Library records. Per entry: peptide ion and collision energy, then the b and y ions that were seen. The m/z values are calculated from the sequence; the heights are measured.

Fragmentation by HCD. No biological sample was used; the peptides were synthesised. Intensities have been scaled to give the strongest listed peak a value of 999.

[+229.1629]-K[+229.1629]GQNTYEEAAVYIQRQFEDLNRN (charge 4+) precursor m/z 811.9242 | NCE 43
133.061 40 y1
289.162 90 y2
294.218 60 b1 2+
322.728 100 b2 2+
386.758 240 b3 2+
403.205 30 y3
443.779 470 b4 2+
494.303 519 b5 2+
516.289 589 y4
575.835 310 b6 2+
587.428 90 b1
631.316 140 y5
640.356 689 b7 2+
704.877 999 b8 2+
740.396 839 b9 2+
760.358 50 y6
772.508 30 b3
775.914 759 b10 2+
780.090 30 b16 3+
825.449 170 b11 2+
883.453 30 y14 2+
886.551 40 b4
906.980 40 b12 2+
907.427 70 y7
910.469 80 b19 3+
918.971 50 y15 2+
983.492 40 y16 2+
986.178 40 b21 3+
1035.485 70 y8
1129.545 50 y18 2+
1180.069 30 y19 2+

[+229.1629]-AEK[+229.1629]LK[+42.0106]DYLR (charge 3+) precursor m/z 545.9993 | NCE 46
175.119 999 y1
288.203 80 y2
301.207 150 b1
394.258 180 b3 2+
430.250 170 b2
450.800 160 b4 2+
451.266 709 y3
535.852 100 b5 2+
566.293 90 y4
593.366 779 b6 2+
603.874 20 y7 2+
668.395 20 y8 2+
674.897 30 b7 2+
731.440 30 b8 2+
736.399 80 y5
849.483 60 y6

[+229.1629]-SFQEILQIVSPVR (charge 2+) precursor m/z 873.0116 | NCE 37
175.119 579 y1
274.187 20 y2
317.202 629 b1
371.240 290 y3
458.272 330 y4
464.271 370 b2
557.341 210 y5
592.329 400 b3
670.425 200 y6
721.372 999 b4
798.483 260 y7
834.456 809 b5
911.567 400 y8
947.540 529 b6
1024.651 390 y9
1075.599 679 b7
1153.694 290 y10
1188.683 270 b8
1281.753 250 y11
1287.751 180 b9
1374.783 100 b10
1428.821 270 y12

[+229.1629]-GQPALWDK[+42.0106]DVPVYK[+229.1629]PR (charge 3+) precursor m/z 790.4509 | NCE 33
175.119 30 y1
272.172 100 y2
287.192 60 b1
315.218 20 y3 2+
396.750 30 y4 2+
415.250 320 b2
494.811 579 y6 2+
512.303 20 b3
544.345 999 y7 2+
583.340 240 b4
601.858 50 y8 2+
629.430 30 y3
641.835 20 b9 2+
686.911 330 y9 2+
696.424 430 b5
744.425 60 y10 2+
792.493 60 y4
837.464 70 y11 2+
882.503 180 b6
891.561 30 y5
894.006 30 y12 2+
978.051 160 y14 2+
988.614 669 y6
997.530 240 b7
1049.590 40 b14 2+
1087.682 70 y7
1098.117 30 b15 2+
1167.636 30 b8
1202.709 70 y8
1282.663 270 b9
1372.815 20 y9
1381.731 60 b10
1487.842 30 y10
1673.921 10 y11

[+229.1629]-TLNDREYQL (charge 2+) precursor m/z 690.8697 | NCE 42
132.102 110 y1
260.160 110 y2
331.218 909 b1
415.240 440 b5 2+
423.224 20 y3
444.302 589 b2
479.761 250 b6 2+
558.345 649 b3
561.293 160 b7 2+
625.322 180 b8 2+
673.372 999 b4
708.367 919 y5
823.394 90 y6
829.473 30 b5
937.437 290 y7
1050.521 280 y8

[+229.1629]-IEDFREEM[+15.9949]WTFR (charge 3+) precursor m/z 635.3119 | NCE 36
175.119 164 y1
305.161 51 y4 2+
322.187 63 y2
343.254 63 b1
423.235 38 y3
445.750 51 b5 2+
472.297 89 b2
510.272 25 b6 2+
574.793 63 b7 2+
587.324 999 b3
609.314 76 y4
648.311 38 b8 2+
659.306 303 y9 2+
734.392 25 b4
756.350 13 y5
791.874 13 b10 2+
865.408 13 b11 2+
1014.435 13 y7

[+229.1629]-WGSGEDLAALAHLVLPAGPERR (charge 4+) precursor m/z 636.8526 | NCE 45
166.114 40 y2 2+
175.119 300 y1
331.220 50 y2
391.717 170 y7 2+
416.250 100 b1
448.259 70 y8 2+
473.271 60 b2
497.793 90 y9 2+
554.335 100 y10 2+
560.303 100 b3
614.337 40 y5
617.324 130 b4
622.865 50 y11 2+
658.383 50 y12 2+
714.925 30 y13 2+
746.367 130 b5
750.444 40 y14 2+
782.427 180 y7
785.962 30 y15 2+
861.394 999 b6
895.511 50 y8
974.478 170 b7
994.579 60 y9
1045.515 110 b8
1116.552 100 b9

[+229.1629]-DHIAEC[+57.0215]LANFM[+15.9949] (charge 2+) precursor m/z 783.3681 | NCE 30
166.053 390 y1
313.122 719 y2
345.197 90 b1
398.214 150 b5 2+
427.165 180 y3
478.229 999 b6 2+
482.256 200 b2
498.202 90 y4
534.771 539 b7 2+
570.289 589 b8 2+
595.340 330 b3
611.286 30 y5
627.311 559 b9 2+
666.377 280 b4
700.845 430 b10 2+
795.420 330 b5
955.451 250 b6
1068.535 280 b7
1139.572 350 b8
1253.615 260 b9